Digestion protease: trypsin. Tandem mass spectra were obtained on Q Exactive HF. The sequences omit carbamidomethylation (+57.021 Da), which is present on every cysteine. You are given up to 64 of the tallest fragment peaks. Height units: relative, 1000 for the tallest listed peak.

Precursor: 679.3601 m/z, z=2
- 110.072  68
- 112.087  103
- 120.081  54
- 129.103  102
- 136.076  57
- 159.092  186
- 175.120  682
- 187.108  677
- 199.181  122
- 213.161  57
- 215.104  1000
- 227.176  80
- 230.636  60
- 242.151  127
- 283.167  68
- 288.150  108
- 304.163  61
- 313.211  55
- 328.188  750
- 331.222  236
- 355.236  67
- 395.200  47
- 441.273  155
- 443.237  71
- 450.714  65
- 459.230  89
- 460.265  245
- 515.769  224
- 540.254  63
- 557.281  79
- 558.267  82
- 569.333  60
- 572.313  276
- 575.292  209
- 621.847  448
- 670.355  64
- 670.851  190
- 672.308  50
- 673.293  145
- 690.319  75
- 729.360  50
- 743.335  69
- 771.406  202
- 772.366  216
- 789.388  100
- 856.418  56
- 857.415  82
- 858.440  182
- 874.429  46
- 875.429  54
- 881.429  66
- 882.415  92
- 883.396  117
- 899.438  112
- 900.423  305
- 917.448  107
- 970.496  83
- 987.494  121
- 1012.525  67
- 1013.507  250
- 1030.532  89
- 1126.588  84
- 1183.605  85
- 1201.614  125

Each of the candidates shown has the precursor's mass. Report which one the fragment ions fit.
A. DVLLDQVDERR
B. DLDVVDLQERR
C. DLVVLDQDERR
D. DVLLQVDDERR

DVLLQVDDERR, listed as D. For the b and y ions, the match counts are 14 for A, 5 for B, 9 for C and 18 for D.

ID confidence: 0.99
Fragment assignments: 112.09 is immonium R-NH3 | 175.12 is y1+ | 187.11 is a2+ | 199.18 is internal-LL-CO | 213.16 is internal-VL | 215.10 is b2+ | 227.18 is internal-LL | 242.15 is internal-LQ | 313.21 is y2-H2O+ | 328.19 is b3+ | 331.22 is y2+ | 355.24 is internal-LLQ | 395.20 is y6++ | 441.27 is b4+ | 443.24 is y3-NH3+ | 450.71 is y7-NH3++ | 459.23 is y7++ | 460.27 is y3+ | 515.77 is y8++ | 557.28 is y4-H2O+ | 558.27 is y4-NH3+ | 569.33 is b5+ | 572.31 is y9++ | 575.29 is y4+ | 621.85 is y10++ | 670.36 is p-H2O++ | 670.85 is p-NH3++ | 672.31 is y5-H2O+ | 673.29 is y5-NH3+ | 690.32 is y5+ | 772.37 is y6-NH3+ | 789.39 is y6+ | 881.43 is b8-NH3+ | 899.44 is y7-H2O+ | 900.42 is y7-NH3+ | 917.45 is y7+ | 1012.53 is y8-H2O+ | 1013.51 is y8-NH3+ | 1030.53 is y8+ | 1126.59 is y9-NH3+ | 1183.61 is b10+